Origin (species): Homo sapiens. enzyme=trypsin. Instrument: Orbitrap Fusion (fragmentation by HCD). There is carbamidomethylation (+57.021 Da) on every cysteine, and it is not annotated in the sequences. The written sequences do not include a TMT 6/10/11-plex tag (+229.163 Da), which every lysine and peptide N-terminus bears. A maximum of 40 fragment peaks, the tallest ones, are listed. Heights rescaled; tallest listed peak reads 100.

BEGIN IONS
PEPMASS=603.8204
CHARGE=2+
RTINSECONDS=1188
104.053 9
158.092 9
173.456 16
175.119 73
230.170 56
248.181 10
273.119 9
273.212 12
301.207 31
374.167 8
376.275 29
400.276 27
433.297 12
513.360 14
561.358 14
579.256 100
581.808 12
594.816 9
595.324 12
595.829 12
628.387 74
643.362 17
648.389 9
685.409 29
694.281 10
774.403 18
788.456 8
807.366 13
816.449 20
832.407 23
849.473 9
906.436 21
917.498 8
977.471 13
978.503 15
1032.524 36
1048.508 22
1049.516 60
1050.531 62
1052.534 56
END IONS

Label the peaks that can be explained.
175.119 = y1 +R, 579.256 = y5, 694.281 = y6 +D, 807.366 = y7 +I, 906.436 = y8 +V, 301.207 = b1 +A, 400.276 = b2 +V, 513.360 = b3 +I, 628.387 = b4 +D, 685.409 = b5 +G, 816.449 = b6 +M, 917.498 = b7 +T, 1032.524 = b8 +D, 158.092 = y1-NH3, 273.119 = y2-NH3, 374.167 = y3-NH3, 273.212 = a1, 788.456 = a6, 594.816 = parent-H2O²⁺, 104.053 = Imm-M, 230.170 = whole tag, 595.324 = parent-H2O²⁺ isotope, 595.829 = parent-H2O²⁺ 2nd isotope

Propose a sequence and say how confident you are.
AVIDGMTDR
Certainty: 0.99

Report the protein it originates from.
Tetratricopeptide repeat protein 27 (TTC27, Q6P3X3), residues 674 to 682.

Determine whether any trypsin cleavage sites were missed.
No.